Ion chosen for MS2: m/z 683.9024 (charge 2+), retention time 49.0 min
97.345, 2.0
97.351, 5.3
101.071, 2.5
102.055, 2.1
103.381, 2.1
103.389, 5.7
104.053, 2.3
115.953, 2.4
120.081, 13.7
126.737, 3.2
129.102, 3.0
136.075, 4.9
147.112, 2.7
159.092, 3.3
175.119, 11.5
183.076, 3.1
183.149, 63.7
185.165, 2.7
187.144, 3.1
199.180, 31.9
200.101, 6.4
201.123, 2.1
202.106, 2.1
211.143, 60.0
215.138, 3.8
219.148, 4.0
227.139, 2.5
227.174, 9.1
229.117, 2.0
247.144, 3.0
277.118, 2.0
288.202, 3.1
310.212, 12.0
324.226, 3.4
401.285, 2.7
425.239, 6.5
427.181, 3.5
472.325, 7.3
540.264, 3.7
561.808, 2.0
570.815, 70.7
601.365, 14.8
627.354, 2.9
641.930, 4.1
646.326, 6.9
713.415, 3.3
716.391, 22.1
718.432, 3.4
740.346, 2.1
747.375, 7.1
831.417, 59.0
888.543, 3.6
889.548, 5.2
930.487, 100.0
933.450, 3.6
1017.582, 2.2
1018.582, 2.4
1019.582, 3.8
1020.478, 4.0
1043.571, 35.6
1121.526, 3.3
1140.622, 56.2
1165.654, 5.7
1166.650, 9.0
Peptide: LLPLVDDEALIR (near certain, 99%)
PTMs: none; Elemental formula: C62H107N15O19; Bonds covered: 11 of 11; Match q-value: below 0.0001; Species: Canis lupus; Observed mass: 1365.790 Da
Assigned peaks: 102.055 [imm(E)], 175.119 [y_1], 183.149 [internal LP-CO], 199.180 [a_2], 211.143 [internal LP], 227.174 [b_2], 288.202 [y_2], 310.212 [internal PLV], 324.226 [b_3], 401.285 [y_3], 425.239 [internal PLVD], 472.325 [y_4], 540.264 [internal PLVDD], 561.808 [y_10-H2O++], 570.815 [y_10++], 601.365 [y_5], 627.354 [y_11++], 716.391 [y_6], 831.417 [y_7], 930.487 [y_8], 1043.571 [y_9], 1140.622 [y_10]

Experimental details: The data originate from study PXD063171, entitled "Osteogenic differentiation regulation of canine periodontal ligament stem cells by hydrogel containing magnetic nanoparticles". Organism of origin: Canis lupus lupus. Recorded for this sample: material: periodontal ligament stem cells. The sample was digested using trypsin. These spectra were measured on Q Exactive.